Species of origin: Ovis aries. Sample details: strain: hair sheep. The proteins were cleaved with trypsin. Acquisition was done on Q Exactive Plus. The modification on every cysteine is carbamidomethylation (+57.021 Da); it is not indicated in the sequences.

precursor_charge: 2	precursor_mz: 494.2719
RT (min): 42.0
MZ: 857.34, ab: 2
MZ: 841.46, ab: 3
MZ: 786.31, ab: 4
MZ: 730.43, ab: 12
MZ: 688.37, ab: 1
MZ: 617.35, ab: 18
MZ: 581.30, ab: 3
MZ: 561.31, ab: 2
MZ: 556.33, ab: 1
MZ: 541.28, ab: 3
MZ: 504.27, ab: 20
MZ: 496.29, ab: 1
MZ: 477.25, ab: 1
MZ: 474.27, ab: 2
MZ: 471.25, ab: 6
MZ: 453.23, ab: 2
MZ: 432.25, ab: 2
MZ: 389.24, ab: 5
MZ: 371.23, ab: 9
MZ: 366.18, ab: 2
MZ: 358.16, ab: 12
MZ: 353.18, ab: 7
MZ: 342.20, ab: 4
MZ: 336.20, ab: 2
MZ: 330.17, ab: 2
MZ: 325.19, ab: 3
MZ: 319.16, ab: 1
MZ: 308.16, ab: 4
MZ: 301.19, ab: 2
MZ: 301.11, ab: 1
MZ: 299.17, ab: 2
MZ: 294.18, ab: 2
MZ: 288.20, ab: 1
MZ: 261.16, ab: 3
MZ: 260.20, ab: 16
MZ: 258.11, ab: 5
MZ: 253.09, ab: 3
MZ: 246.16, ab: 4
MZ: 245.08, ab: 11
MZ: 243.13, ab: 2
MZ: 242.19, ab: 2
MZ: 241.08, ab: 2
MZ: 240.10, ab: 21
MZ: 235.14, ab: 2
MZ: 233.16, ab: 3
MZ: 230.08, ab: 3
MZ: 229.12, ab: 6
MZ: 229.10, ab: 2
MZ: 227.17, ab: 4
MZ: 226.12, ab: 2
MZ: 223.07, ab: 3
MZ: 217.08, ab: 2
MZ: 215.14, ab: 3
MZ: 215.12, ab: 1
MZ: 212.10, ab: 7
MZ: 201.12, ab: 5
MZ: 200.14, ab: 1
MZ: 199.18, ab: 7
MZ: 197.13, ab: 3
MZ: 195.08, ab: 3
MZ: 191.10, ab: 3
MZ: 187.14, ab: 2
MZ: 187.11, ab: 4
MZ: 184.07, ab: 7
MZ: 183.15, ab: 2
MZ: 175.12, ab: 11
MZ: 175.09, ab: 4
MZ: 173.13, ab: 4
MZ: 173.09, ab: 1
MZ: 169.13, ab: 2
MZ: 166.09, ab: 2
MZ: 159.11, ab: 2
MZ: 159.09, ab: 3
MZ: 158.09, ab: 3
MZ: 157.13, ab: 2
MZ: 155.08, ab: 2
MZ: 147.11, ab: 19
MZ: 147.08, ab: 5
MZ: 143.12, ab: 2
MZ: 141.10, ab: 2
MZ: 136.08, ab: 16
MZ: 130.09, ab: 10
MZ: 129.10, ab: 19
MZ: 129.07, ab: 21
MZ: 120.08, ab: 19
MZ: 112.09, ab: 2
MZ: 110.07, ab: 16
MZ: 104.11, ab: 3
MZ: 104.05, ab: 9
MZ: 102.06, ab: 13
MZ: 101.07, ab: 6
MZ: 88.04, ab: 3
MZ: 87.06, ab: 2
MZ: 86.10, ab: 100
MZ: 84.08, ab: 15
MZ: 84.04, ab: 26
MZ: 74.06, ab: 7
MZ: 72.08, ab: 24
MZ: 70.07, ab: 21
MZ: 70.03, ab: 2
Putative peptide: EQLLDELK, probability 99%
Elemental formula: C43H74N10O16 | Precursor error: +0.8 ppm | Matched intensity: 52% | Cleavages seen: 6 of 7 | Measured neutral mass: 986.529 Da
Ion assignments: 84.04 [immonium E-H2O] | 84.08 [immonium K-NH3] | 86.10 [immonium L/I] | 88.04 [immonium D] | 101.07 [immonium Q] | 102.06 [a1+] | 129.10 [y1-H2O+] | 130.09 [y1-NH3+] | 147.11 [y1+] | 240.10 [b2-H2O+] | 241.08 [b2-NH3+] | 242.19 [y2-H2O+] | 258.11 [b2+] | 260.20 [y2+] | 342.20 [int(LLD)] | 353.18 [b3-H2O+] | 358.16 [int(LDE)] | 371.23 [y3-H2O+] | 389.24 [y3+] | 471.25 [int(LLDE)] | 504.27 [y4+] | 617.35 [y5+] | 730.43 [y6+] | 841.46 [y7-NH3+]